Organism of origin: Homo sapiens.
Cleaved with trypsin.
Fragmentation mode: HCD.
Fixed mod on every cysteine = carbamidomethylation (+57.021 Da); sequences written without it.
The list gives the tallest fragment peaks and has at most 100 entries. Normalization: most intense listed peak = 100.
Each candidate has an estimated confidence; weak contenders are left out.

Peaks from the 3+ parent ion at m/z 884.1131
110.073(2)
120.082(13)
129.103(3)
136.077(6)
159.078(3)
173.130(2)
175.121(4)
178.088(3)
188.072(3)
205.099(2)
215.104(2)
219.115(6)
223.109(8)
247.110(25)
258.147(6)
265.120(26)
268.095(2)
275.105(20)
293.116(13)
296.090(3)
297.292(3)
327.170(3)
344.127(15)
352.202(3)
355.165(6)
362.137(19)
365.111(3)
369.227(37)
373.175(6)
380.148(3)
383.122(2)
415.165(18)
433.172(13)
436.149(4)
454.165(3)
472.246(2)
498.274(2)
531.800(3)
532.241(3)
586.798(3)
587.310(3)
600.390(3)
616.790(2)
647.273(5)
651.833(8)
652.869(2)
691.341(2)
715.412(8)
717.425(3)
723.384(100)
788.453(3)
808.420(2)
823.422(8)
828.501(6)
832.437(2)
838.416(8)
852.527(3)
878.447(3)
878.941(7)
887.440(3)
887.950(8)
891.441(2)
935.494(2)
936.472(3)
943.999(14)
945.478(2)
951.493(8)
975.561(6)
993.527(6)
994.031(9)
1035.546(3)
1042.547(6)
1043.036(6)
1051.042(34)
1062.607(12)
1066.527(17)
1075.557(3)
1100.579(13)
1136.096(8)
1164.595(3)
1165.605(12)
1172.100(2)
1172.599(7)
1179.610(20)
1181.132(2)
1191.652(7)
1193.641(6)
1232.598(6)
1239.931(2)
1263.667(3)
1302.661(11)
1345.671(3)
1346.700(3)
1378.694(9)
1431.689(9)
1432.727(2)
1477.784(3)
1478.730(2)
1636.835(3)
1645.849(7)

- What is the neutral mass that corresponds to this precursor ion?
  2649.317 Da, found by subtracting 1.00728 from the m/z and multiplying the difference by 3.

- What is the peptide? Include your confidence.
  (+42.01)-SYSAVDVLQTLEHVDLDPQEPPR [0.99]

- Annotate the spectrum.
  110.07 -> Imm-H, 136.08 -> Imm-Y, 159.08 -> internal SA, 175.12 -> y(1)+, 215.10 -> internal VD, 258.15 -> internal SAV, 265.12 -> a(2)+, 275.11 -> b(2)-H2O+, 293.12 -> b(2)+, 352.20 -> y(3)-NH3+, 355.17 -> internal PQE, 362.14 -> b(3)-H2O+, 369.23 -> y(3)+, 373.18 -> internal SAVD, 380.15 -> b(3)+, 433.17 -> b(4)-H2O+, 472.25 -> internal QTLE, 498.27 -> y(4)+, 532.24 -> b(5)-H2O+, 647.27 -> b(6)-H2O+, 651.83 -> y(11)++, 723.38 -> y(6)+, 823.42 -> y(14)++, 838.42 -> y(7)+, 878.45 -> y(15)-H2O++, 878.94 -> y(15)-NH3++, 887.44 -> y(15)++, 935.49 -> y(16)-NH3++, 944.00 -> y(16)++, 951.49 -> y(8)+, 993.53 -> y(17)++, 994.03 -> y(17)++ 13C, 1051.04 -> y(18)++, 1066.53 -> y(9)+, 1100.58 -> y(19)++, 1136.10 -> y(20)++, 1165.61 -> y(10)+, 1179.61 -> y(21)++, 1302.66 -> y(11)+, 1431.69 -> y(12)+, 1645.85 -> y(14)+

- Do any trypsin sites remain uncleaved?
  No missed sites.

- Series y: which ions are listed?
  y1, y3, y4, y6, y7, y8, y9, y10, y11, y12, y14, y15, y16, y17, y18, y19, y20 and y21.

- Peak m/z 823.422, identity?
  The ion at m/z 823.422 is y(14)++, corresponding to the last 14 residues (TLEHVDLDPQEPPR), charge 2+.

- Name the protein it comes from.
  Malonyl-CoA-acyl carrier protein transacylase, mitochondrial (MCAT, Q8IVS2), residues 368 to 390.